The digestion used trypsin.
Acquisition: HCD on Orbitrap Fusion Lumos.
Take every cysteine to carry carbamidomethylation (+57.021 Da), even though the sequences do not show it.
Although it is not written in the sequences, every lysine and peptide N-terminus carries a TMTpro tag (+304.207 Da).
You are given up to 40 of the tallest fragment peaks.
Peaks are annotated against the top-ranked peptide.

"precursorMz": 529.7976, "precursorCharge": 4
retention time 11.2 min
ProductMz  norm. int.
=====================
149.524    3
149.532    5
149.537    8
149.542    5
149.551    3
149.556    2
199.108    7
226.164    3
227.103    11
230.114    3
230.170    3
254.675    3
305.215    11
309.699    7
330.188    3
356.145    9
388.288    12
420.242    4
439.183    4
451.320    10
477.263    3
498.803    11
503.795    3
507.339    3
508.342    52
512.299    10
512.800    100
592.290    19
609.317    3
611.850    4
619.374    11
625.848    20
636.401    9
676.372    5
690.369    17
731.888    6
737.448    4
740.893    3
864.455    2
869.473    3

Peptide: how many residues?
Number of residues: 11.

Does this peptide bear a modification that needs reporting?
No, none to report.

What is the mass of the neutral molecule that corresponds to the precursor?
It is 2115.161 Da, since (m/z − 1.00728) × 4 gives that value.

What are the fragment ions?
y1	451.320
y1^2	226.164
y2	508.342
y2^2	254.675
y3	636.401
y4	737.448
b1	420.242
b2	477.263
b3	592.290
b4^2	512.800
b6^2	625.848
b7^2	690.369
b8^2	740.893
y3-NH3	619.374
b4-H2O^2	503.795
b8-H2O^2	731.888
int PE-CO	199.108
int PE	227.103
int TQ	230.114
int PEE	356.145
tag ion	305.215

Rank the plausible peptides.
DGDKPEETQGK - 99%

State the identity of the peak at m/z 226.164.
Ion: y1^2. m/z: 226.164. Corresponds to the last residue (K), charge 2+.

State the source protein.
Neutral alpha-glucosidase AB (GANAB, Q14697), residues 207 to 217.

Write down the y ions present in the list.
y1, y2, y3 and y4.

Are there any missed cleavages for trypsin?
No site was missed.